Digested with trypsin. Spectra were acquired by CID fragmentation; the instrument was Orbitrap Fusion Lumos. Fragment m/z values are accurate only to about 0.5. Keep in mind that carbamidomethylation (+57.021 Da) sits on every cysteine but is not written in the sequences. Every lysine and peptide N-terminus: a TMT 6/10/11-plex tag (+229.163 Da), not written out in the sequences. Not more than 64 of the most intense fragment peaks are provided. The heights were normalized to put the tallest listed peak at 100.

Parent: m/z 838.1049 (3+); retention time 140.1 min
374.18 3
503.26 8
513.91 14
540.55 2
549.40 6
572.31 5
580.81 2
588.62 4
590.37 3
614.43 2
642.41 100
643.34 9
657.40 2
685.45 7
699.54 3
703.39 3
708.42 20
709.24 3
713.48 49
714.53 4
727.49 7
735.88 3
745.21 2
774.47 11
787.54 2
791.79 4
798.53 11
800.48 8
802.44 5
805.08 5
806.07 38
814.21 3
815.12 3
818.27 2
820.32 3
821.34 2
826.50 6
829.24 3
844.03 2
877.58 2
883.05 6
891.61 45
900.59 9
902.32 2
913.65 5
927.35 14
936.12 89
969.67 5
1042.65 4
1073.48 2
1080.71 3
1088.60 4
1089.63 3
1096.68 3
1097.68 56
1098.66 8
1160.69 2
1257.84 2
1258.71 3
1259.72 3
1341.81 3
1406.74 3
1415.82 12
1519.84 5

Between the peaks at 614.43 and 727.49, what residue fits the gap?
The spacing comes out at 113.06. That corresponds to leucine or isoleucine (L/I), residue mass 113.08.

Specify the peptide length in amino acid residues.
Residues: 21.

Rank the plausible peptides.
QQQLAGNGAPFEESLAPLQER
Chance of being right: 99%

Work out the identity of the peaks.
m/z 642.41: y5+
m/z 713.48: y6+ +A
m/z 826.50: y7+ +L
m/z 913.65: y8+ +S
m/z 1042.65: y9+ +E
m/z 1415.82: y12+ +PFE
m/z 708.42: y12++
m/z 614.43: b3+ +QQQ
m/z 727.49: b4+ +L
m/z 798.53: b5+ +A
m/z 969.67: b7+ +GN
m/z 513.91: b8++ +G
m/z 1097.68: b9+ +A
m/z 1341.81: b11+ +PF
m/z 800.48: b13++ +EE
m/z 844.03: b14++ +S
m/z 900.59: b15++ +L
m/z 936.12: b16++ +A
m/z 1080.71: b9-NH3+
m/z 891.61: b15-H2O++
m/z 927.35: b16-H2O++
m/z 1160.69: b20-H2O++
m/z 643.34: y5+ isotope
m/z 714.53: y6+ isotope
m/z 1098.66: b9+ isotope

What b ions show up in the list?
b3, b4, b5, b7, b8, b9, b11, b13, b14, b15 and b16.

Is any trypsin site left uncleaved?
No site was missed.

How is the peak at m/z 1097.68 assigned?
At m/z 1097.68 the ion is b9+, which denotes the first 9 residues (QQQLAGNGA), charge 1+.

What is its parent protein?
Signal transducer and activator of transcription 6 (STAT6, P42226), residues 207 to 227.